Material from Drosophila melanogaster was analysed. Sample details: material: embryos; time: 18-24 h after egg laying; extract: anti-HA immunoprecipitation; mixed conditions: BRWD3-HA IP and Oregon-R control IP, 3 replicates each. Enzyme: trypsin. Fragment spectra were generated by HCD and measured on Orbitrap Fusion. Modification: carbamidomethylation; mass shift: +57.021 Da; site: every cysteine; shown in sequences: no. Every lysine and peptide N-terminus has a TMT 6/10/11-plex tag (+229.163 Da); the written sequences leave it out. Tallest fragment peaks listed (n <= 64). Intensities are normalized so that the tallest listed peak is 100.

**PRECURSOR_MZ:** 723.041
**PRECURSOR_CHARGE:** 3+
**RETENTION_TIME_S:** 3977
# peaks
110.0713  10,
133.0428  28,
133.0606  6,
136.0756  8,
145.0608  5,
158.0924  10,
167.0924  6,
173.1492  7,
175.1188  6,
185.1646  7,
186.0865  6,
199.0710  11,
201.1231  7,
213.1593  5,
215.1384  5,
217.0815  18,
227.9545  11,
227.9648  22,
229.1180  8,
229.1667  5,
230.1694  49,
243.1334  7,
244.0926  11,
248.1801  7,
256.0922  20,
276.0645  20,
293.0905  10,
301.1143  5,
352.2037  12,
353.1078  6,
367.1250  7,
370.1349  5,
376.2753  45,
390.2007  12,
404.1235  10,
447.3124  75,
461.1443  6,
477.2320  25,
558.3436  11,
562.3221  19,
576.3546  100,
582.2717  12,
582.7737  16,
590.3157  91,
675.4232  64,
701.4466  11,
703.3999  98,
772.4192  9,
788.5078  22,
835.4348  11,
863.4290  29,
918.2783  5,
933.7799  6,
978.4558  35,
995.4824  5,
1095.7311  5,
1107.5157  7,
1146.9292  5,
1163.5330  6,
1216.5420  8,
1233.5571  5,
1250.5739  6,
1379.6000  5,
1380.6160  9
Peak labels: y3+ at 576.3546; b4+ at 703.3999; b3+ at 590.3157; y2+ at 447.3124; y4+ at 675.4232; whole tag at 230.1694; y1+ at 376.2753; b6+ at 978.4558; b5+ at 863.4290; immonium C(cam) at 133.0428; b2+ at 477.2320; y5+ at 788.5078; int(CD) at 276.0645; a3+ at 562.3221; int(SE) at 217.0815; b1+ at 390.2007; y3-H2O+ at 558.3436; int(DQ) at 244.0926; a5+ at 835.4348; int(SE-H2O) at 199.0710; int(QG-CO) at 158.0924; int(CDQ) at 404.1235; int(VE) at 229.1180; int(LV-CO) at 185.1646; int(SL) at 201.1231; int(EL) at 243.1334; b9+ at 1250.5739; int(QG) at 186.0865; int(CDQG) at 461.1443; b8+ at 1163.5330; b10+ at 1379.6000; int(DQG) at 301.1143; int(LV) at 213.1593; int(GS) at 145.0608; int(EL-CO) at 215.1384
Peptide call: CSLICDQGSELVEAK
Estimated confidence: 99%
Chemical formula: C85[13C]8H157N21[15N]2O31S2 | Theoretical neutral mass: 2166.1066 Da | Protein: Spectrin alpha chain (alpha-Spec, P13395) | Position in protein: 1874-1888 | Measured neutral mass: 2166.101 Da | Residues whose order the peaks leave open: Q7-G8